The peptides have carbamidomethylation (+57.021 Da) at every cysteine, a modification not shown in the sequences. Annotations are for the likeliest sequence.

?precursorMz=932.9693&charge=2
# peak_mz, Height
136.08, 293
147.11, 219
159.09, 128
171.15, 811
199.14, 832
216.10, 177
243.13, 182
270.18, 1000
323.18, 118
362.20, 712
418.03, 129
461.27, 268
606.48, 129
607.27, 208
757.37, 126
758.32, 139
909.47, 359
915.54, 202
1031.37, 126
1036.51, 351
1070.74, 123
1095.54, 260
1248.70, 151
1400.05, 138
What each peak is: [(147.11, "y1 +K"), (362.20, "y3 +SQ"), (461.27, "y4 +V"), (909.47, "y8"), (1095.54, "y9 +W"), (199.14, "b2 +VV"), (270.18, "b3 +A"), (171.15, "a2"), (216.10, "int SQ"), (243.13, "int LE"), (136.08, "immonium Y"), (159.09, "immonium W")]
Proposed peptide: VVALEEEWGDYLVSQK
Assignment confidence: highly likely
Chemical formula: C85H129N19O28 | Calculated mass: 1863.9254 Da | Precursor mass error: -0.7 ppm | Explained intensity: 73% | Bonds covered: 7 of 15 | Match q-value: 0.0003 | Precursor neutral mass: 1863.924 Da

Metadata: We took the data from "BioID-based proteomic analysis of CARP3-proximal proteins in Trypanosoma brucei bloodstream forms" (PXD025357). Taxon: Trypanosoma brucei. BioID streptavidin enrichment; short SDS-PAGE single band, reduction, alkylation, in-gel trypsin digest; nanoLC C18 108 min gradient on Q Exactive, positive mode, top-12 data-dependent HCD. The sample: material: cells; time: bloodstream form. Enzyme used for proteolysis: trypsin. Instrument = Q Exactive. The software merged each recognised isotope cluster into one peak at charge 1.